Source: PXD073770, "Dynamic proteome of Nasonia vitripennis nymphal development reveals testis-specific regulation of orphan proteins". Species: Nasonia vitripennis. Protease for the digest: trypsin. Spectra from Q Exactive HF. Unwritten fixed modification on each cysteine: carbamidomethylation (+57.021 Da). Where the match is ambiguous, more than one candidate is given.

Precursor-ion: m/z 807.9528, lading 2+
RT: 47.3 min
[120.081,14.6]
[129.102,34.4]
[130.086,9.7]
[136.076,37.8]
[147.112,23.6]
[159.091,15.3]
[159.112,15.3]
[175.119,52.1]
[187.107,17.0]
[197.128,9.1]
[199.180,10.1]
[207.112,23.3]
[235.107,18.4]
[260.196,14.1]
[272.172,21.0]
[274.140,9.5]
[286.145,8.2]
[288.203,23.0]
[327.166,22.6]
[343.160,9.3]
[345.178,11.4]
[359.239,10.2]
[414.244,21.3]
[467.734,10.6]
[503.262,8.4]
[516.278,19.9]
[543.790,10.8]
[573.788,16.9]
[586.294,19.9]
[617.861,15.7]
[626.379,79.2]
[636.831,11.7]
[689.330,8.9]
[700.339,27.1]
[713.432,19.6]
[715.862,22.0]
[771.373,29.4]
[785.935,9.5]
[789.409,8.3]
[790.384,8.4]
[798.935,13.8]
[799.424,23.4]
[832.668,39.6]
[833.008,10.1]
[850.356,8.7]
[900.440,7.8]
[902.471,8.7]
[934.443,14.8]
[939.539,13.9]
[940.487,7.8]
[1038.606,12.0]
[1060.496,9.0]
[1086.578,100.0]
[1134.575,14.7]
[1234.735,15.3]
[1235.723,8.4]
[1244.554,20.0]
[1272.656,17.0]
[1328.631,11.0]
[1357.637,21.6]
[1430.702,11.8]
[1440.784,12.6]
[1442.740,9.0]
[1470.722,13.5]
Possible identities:
  SFEPVVSRPLTVQR (90%)
Elemental formula: C72H119N21O21
Calculated mass: 1613.8889 Da
Precursor error: +1.3 ppm
Intensity explained: 24%
Observed mass: 1613.891 Da
Ions assigned: 626.38 -> y11++ | 175.12 -> y1+ | 207.11 -> a2+ | 713.43 -> y6+ | 235.11 -> b2+ | 617.86 -> y11-NH3++ | 1234.74 -> y11-NH3+ | 120.08 -> Imm-F | 939.54 -> y8-NH3+ | 1440.78 -> b13+ | 1038.61 -> y9-NH3+ | 902.47 -> b8+
Apparently also in the isolation window: SVSAWPESRDEIIK, 2+, precursor 808.92. Ions: 147.11 -> y1+ | 187.11 -> b2+ | 260.20 -> y2+ | 274.14 -> b3+ | 345.18 -> b4+ | 1086.58 -> y9+ | 1244.55 -> b11+ | 1272.66 -> y10+ | 1357.64 -> b12+ | 1470.72 -> b13+